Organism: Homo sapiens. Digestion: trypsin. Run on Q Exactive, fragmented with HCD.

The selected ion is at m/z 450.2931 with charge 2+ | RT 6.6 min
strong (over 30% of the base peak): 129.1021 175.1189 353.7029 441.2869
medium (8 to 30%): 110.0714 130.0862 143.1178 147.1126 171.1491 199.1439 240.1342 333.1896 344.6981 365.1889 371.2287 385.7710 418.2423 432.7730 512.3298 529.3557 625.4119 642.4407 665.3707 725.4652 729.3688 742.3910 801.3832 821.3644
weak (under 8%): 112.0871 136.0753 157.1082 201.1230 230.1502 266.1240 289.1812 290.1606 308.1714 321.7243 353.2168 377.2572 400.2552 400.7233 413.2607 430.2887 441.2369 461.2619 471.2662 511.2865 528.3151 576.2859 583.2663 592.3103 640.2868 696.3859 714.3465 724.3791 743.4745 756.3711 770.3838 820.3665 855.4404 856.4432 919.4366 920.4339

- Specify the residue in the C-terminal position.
  Arginine [R].

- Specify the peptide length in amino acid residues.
  It has 7 residues.

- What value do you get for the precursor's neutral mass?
  898.572 Da, the result of (m/z minus 1.00728) times 2.

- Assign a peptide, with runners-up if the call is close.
  EKLVVRR
Estimated probability: 99%

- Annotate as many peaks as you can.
  175.1189 is y1+, 430.2887 is y3+, 529.3557 is y4+, 642.4407 is y5+, 321.7243 is y5++, 385.7710 is y6++, 371.2287 is b3+, 725.4652 is b6+, 157.1082 is y1-H2O+, 413.2607 is y3-NH3+, 512.3298 is y4-NH3+, 625.4119 is y5-NH3+, 377.2572 is y6-NH3++, 240.1342 is b2-H2O+, 353.2168 is b3-H2O+, 230.1502 is a2+, 441.2869 is prec-H2O++, 112.0871 is Imm-R-NH3